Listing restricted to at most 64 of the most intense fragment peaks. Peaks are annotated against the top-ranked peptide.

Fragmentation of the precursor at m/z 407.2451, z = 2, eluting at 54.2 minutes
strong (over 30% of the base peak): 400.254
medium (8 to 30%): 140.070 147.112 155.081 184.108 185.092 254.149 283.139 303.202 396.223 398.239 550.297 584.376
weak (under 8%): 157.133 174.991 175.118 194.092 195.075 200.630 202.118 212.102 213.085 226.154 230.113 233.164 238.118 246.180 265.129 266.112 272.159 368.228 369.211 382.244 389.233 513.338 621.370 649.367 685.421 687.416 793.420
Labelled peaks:
- 147.11: y1 +K
- 246.18: y2 +V
- 303.20: y3 +G
- 400.25: y4 +P
- 200.63: y4 2+
- 513.34: y5 +I
- 584.38: y6 +A
- 685.42: y7 +T
- 230.11: b2 +QT
- 382.24: y4-H2O
- 212.10: b2-H2O
- 213.09: b2-NH3
- 283.14: b3-H2O
- 396.22: b4-H2O
- 550.30: b6-H2O
- 649.37: b7-H2O
- 202.12: a2
- 398.24: parent-H2O 2+
- 155.08: int(PG)
- 254.15: int(PGV)
Possible sequences:
  QTAIPGVK (confidence 0.99)
Calculated mass: 812.4756 Da; Mass error: +0.1 ppm; Intensity explained: 77%; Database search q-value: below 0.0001; Source protein: Iron-sulfur cluster carrier protein (B9G79_13010, A0A1Z3NAG7); Protein positions: 10-17; Taxon: Bdellovibrio bacteriovorus

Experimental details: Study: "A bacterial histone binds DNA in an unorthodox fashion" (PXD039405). The sample: organism: Bdellovibrio bacteriovorus; material: cells; extract: whole cell extract; method: Q Exactive, HCD, 120 min gradient. Digestion was done with trypsin. Fragmentation: HCD.